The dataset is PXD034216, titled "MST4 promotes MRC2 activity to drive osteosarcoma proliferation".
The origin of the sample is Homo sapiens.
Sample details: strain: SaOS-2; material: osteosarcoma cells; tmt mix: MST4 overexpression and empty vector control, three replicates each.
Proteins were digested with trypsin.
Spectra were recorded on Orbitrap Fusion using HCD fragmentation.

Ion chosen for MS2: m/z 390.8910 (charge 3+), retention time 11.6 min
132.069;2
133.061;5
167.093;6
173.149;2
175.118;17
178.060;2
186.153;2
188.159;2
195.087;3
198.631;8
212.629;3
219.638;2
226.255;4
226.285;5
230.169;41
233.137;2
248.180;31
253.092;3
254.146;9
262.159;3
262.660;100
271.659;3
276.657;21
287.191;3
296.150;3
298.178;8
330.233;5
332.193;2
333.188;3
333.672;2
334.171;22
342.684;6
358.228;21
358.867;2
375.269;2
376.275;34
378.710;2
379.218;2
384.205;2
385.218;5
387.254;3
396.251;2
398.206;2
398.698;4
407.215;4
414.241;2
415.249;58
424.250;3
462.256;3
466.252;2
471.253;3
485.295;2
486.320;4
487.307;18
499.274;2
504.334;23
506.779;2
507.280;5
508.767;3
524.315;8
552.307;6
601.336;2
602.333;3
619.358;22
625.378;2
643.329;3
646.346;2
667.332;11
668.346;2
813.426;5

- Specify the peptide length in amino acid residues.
  It contains 8 residues.

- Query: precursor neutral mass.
  That works out to 1169.651 Da: (m/z − 1.00728) × 3.

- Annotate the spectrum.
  {"y1 +K[TMT6plex]": 376.28, "y3 +AG": 504.33, "y4 +D": 619.36, "y5^2+ +H": 378.71, "b2 +[TMT6plex]-AG": 358.23, "b3 +G": 415.25, "b4 +H": 552.31, "b4^2+": 276.66, "b5 +D": 667.33, "b5^2+": 334.17, "y3-18": 486.32, "y3-17": 487.31, "y4-17": 602.33, "a2": 330.23, "a3": 387.25, "a4": 524.32, "parent-17^3+": 385.22, "internal GH-28": 167.09, "internal GH": 195.09, "internal HD": 253.09, "intact tag": 230.17}

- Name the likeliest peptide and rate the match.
  [TMT6plex]-AGGHDAGK[TMT6plex], probable, 95%

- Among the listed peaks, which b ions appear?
  b2, b3, b4 and b5.

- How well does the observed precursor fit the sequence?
  Error -4.0 ppm vs. calculated m/z 390.8926.